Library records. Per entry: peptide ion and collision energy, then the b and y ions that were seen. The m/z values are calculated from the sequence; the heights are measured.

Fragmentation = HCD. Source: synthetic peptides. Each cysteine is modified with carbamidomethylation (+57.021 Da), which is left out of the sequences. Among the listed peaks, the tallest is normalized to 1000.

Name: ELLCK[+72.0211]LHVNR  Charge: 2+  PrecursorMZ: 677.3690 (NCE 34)
(175.1190, 1000)[y1] (243.1339, 457)[b2] (289.1619, 247)[y2] (388.2303, 169)[y3] (525.2892, 658)[y4]
(638.3733, 367)[y5] (838.4894, 370)[y6]

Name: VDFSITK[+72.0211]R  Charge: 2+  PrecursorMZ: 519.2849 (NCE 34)
(175.1190, 166)[y1] (215.1026, 332)[b2] (295.1870, 20)[y4(2+)] (362.1711, 30)[b3] (375.2350, 98)[y2]
(412.2372, 25)[y6(2+)] (449.2031, 24)[b4] (476.2827, 590)[y3] (589.3668, 533)[y4] (676.3988, 1000)[y5]
(823.4672, 786)[y6] (938.4942, 627)[y7]

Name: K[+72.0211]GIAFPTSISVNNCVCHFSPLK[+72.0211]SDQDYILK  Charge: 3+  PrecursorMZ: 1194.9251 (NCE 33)
(147.1128, 72)[y1] (258.1448, 480)[b2] (260.1969, 107)[y2] (371.2289, 1000)[b3] (373.2809, 56)[y3]
(442.2660, 307)[b4] (536.3442, 159)[y4] (589.3344, 101)[b5] (651.3712, 33)[y5] (779.4298, 115)[y6]
(881.9542, 19)[y14(2+)] (894.4567, 48)[y7] (910.9371, 19)[b16(2+)] (981.4888, 121)[y8] (1181.6049, 47)[y9]
(1205.5619, 23)[y19(2+)] (1391.7417, 162)[y11] (1478.7737, 127)[y12] (1625.8422, 63)[y13] (1762.9010, 30)[y14]

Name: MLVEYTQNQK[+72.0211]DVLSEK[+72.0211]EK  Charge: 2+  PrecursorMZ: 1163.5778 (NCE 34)
(245.1318, 1000)[b2] (473.2428, 255)[b4] (476.2715, 448)[y3] (605.3141, 271)[y4] (692.3461, 859)[y5]
(805.4302, 683)[y6] (904.4986, 291)[y7] (979.4553, 188)[b8] (1019.5255, 522)[y8] (1219.6416, 295)[y9]
(1461.7432, 311)[y11]

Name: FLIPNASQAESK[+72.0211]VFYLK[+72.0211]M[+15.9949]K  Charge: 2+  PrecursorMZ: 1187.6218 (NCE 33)
(147.1128, 94)[y1] (261.1598, 1000)[b2] (294.1482, 479)[y2] (374.2438, 89)[b3] (494.2643, 528)[y3]
(607.3484, 372)[y4] (770.4117, 255)[y5] (917.4801, 512)[y6] (1001.0035, 133)[y16(2+)] (1016.5485, 202)[y7]
(1216.6646, 119)[y8] (1303.6967, 177)[y9] (1503.7764, 163)[y11] (1789.9041, 76)[y14]